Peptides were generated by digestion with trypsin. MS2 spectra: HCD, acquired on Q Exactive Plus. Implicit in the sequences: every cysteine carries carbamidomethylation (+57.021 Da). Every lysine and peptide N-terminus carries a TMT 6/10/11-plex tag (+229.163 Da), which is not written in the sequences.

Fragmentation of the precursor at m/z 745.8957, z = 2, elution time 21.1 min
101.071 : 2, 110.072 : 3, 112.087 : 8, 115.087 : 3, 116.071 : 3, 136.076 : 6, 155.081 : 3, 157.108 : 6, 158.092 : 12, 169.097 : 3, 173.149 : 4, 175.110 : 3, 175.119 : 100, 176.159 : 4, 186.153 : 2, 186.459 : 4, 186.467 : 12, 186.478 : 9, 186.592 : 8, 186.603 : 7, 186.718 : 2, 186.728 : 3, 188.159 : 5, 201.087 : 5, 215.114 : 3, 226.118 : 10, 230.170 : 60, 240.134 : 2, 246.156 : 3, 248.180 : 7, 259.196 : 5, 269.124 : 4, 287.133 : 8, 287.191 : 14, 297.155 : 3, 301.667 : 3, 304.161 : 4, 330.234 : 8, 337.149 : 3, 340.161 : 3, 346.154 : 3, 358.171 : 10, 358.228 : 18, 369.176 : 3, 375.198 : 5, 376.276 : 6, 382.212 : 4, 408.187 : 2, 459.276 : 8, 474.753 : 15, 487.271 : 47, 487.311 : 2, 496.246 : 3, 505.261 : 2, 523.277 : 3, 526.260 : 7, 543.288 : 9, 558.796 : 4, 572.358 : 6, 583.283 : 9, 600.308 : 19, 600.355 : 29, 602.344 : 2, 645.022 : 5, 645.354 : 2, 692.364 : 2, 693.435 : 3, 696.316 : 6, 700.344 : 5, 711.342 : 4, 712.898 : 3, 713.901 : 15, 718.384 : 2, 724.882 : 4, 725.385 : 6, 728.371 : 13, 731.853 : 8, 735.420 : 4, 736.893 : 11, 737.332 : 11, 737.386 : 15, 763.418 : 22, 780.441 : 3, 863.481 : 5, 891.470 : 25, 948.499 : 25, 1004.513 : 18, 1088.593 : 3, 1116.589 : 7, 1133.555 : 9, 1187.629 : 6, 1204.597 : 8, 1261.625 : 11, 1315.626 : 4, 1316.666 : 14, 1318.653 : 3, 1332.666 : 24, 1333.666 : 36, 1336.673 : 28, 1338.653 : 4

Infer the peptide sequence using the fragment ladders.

With m/z 745.8957 and charge 2+, the precursor has a neutral mass of 1489.777 Da.

y series, C-terminal residue first, counted from water plus a proton (19.018):
y1 175.119: +156.101 = R
y2 304.161: +129.042 = E
y3 375.198: +71.037 = A
y5 543.288: +168.090 = possibly A + P
y6 600.308: +57.020 = G
y7 728.371: +128.063 = Q
y9 1004.513: +276.142 = possibly L/I + Y
y10 1133.555: +129.042 = E
y11 1204.597: +71.042 = A
Taking the last y ion from MH+ leaves 286.19 = G with the terminal +229.16

b fragments, read from the N-terminus, starting with one proton (1.007):
b1 287.191: +286.184 = G with the terminal +229.16
b2 358.228: +71.037 = A
b3 487.271: +129.043 = E
b4 600.355: +113.084 = L/I
b5 763.418: +163.063 = Y
b6 891.470: +128.052 = Q
b7 948.499: +57.029 = G
b9 1116.589: +168.090 = possibly A + P
b10 1187.629: +71.040 = A
b11 1316.666: +129.037 = E
MH+ less water exceeds the last b ion by 156.11, corresponding to R

From these steps alone: GAELYQG{168.090}AER. I and L are not distinguished.

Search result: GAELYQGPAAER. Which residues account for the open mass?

PA weighs 168.090, for the gap of 168.090.
Its calculated mass is 1489.773 Da, and the precursor gives 1489.777.

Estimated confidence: 0.99
Labelled peaks:
* 175.119 = y1
* 304.161 = y2
* 375.198 = y3
* 543.288 = y5
* 600.308 = y6
* 728.371 = y7
* 1004.513 = y9
* 1133.555 = y10
* 1204.597 = y11
* 287.191 = b1
* 358.228 = b2
* 487.271 = b3
* 600.355 = b4
* 763.418 = b5
* 891.470 = b6
* 948.499 = b7
* 1116.589 = b9
* 1187.629 = b10
* 1316.666 = b11
* 157.108 = y1-H2O
* 158.092 = y1-NH3
* 287.133 = y2-NH3
* 358.171 = y3-NH3
* 526.260 = y5-NH3
* 583.283 = y6-NH3
* 711.342 = y7-NH3
* 259.196 = a1
* 330.234 = a2
* 459.276 = a3
* 572.358 = a4
* 735.420 = a5
* 863.481 = a6
* 1088.593 = a9
* 736.893 = precursor-H2O++
* 737.386 = precursor-NH3++
* 155.081 = internal GP
* 169.097 = internal PA
* 201.087 = internal AE
* 226.118 = internal GPA
* 240.134 = internal PAA
* 297.155 = internal GPAA
* 369.176 = internal PAAE
* 101.071 = imm. Q
* 112.087 = imm. R-NH3
* 136.076 = imm. Y
* 230.170 = tag ion